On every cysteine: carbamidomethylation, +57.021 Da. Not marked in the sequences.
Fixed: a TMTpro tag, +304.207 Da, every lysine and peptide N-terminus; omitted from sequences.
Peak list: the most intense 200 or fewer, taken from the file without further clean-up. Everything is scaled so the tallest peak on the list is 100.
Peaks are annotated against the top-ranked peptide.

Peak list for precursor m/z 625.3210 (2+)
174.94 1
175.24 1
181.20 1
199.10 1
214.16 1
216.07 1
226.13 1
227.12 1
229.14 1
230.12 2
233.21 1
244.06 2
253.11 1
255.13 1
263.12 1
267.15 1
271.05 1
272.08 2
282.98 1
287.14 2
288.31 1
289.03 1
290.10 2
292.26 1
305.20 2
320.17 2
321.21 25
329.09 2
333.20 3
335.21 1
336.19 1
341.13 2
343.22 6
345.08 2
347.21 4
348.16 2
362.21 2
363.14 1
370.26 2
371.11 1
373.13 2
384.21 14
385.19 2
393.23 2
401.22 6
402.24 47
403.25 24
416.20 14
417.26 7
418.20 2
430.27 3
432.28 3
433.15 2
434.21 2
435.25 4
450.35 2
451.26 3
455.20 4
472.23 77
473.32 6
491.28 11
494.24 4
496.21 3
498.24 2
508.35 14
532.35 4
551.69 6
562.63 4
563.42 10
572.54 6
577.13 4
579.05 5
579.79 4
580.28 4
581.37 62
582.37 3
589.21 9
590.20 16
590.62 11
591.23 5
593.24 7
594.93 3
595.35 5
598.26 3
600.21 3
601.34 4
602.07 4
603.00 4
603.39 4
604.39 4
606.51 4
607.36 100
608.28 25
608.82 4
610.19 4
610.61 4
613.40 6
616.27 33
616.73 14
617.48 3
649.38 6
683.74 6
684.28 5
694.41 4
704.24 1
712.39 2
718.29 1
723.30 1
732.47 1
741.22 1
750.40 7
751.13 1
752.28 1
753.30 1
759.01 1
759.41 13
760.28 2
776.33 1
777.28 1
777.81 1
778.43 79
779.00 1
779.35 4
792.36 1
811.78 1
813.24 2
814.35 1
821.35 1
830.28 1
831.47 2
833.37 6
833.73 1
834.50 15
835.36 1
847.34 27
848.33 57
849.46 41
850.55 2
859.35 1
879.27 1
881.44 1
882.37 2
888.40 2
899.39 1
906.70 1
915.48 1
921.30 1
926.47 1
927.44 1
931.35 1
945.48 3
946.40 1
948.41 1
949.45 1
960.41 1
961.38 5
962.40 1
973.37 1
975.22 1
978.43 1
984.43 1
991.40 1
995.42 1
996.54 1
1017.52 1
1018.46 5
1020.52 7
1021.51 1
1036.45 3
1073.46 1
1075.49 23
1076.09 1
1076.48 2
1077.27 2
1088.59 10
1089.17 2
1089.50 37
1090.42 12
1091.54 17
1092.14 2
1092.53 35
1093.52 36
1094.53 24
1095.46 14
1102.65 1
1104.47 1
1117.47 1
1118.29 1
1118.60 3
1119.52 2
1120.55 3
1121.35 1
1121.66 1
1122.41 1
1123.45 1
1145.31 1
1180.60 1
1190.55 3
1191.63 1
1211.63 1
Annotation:
401.22: y3
472.23: y4
601.34: y5
759.41: y7
888.40: y8
362.21: b1
491.28: b2
649.38: b4
778.43: b5
1075.49: b8
384.21: y3-NH3
455.20: y4-NH3
616.27: parent-H2O 2+
385.19: y3-NH3 isotope
760.28: y7 isotope
ID: GESAEAPER
Reliability: high, 99%
PTMs: only the fixed ones | Mass error: +0.3 ppm | Cleavages seen: 6 of 8

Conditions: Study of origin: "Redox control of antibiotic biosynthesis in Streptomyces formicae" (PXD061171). Organism: Streptomyces formicae. Sample details: material: whole-cell biomass; medium: SFM agar; time: 5 days growth. Digestion enzyme: trypsin. Measured on Orbitrap Eclipse (CID). Low-resolution MS/MS; allow 0.5 m/z on fragment masses.